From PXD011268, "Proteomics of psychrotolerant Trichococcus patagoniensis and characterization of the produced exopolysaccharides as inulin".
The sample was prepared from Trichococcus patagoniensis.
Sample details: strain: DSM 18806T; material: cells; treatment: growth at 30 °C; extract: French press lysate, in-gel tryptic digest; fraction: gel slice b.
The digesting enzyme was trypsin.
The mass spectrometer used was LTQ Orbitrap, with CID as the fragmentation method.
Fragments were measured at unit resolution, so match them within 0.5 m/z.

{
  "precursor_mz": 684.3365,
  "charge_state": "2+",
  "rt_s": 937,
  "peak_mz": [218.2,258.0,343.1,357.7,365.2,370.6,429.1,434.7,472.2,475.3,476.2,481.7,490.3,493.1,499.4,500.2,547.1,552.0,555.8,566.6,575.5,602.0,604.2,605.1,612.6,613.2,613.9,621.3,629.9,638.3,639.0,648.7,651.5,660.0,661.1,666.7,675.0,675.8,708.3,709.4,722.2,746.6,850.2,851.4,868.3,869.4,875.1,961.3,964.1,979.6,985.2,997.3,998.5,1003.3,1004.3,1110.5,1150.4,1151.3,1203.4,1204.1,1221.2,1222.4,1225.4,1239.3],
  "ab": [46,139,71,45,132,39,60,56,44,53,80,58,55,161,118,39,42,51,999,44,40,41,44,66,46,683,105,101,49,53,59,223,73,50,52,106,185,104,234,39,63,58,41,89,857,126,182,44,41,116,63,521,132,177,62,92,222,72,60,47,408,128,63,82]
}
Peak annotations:
* 218.2 = y2
* 365.2 = y3
* 493.1 = y4
* 621.3 = y5
* 708.3 = y6
* 868.3 = y7
* 434.7 = y7++
* 997.3 = y8
* 499.4 = y8++
* 1110.5 = y9
* 555.8 = y9++
* 1225.4 = y10
* 613.2 = y10++
* 648.7 = y11++
* 258.0 = b3
* 660.0 = b6
* 875.1 = b8
* 1003.3 = b9
* 1150.4 = b10
* 1221.2 = b11
* 475.3 = y4-H2O
* 476.2 = y4-NH3
* 850.2 = y7-H2O
* 851.4 = y7-NH3
* 985.2 = b9-H2O
* 1203.4 = b11-H2O
* 343.1 = a4
* 472.2 = a5
* 675.0 = precursor-H2O++
* 709.4 = y6 13C
* 869.4 = y7 13C
* 1004.3 = b9 13C
* 1151.3 = b10 13C
* 1222.4 = b11 13C
Sequences that fit:
1. AADLEC(cam)SKQFAK - 99%
Formula: C58H94N16O20S
Intensity explained: 78%
Protein's organism: Trichococcus patagoniensis
Observed mass: 1366.658 Da
Residues whose order the peaks leave open: none